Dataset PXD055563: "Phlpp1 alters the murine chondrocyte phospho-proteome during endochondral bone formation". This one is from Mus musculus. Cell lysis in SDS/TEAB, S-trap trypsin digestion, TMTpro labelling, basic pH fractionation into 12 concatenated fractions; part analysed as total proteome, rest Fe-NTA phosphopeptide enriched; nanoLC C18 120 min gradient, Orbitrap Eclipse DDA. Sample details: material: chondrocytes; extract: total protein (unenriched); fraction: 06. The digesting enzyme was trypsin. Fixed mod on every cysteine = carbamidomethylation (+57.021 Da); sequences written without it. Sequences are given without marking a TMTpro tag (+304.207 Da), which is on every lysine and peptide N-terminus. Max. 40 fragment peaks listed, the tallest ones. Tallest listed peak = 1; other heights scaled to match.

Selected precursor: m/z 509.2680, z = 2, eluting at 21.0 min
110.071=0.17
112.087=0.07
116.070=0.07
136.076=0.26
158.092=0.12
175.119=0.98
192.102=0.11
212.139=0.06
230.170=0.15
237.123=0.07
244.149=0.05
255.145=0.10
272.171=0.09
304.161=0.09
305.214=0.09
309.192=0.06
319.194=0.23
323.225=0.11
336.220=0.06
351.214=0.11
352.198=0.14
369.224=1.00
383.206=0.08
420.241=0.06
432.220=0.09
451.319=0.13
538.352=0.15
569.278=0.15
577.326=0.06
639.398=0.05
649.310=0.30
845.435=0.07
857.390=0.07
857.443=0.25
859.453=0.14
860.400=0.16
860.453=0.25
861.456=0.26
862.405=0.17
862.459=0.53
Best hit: DGGDPPR
Chance of being right: 0.90
Modifications: only the fixed ones; Chemical formula: C36[13C]7H69N11[15N]2O15; Theoretical neutral mass: 1016.5212 Da; Mass error: +0.3 ppm; Cleavages seen: 4 of 6; Neutral mass: 1016.521 Da; Order not shown by the fragments: G2-D4
Peak labels: [(369.224, "y3"), (175.119, "y1"), (649.310, "b4"), (352.198, "y3-17"), (158.092, "y1-17"), (351.214, "y3-18"), (255.145, "y2-17"), (272.171, "y2"), (305.214, "intact tag"), (112.087, "imm. R-17"), (420.241, "b1")]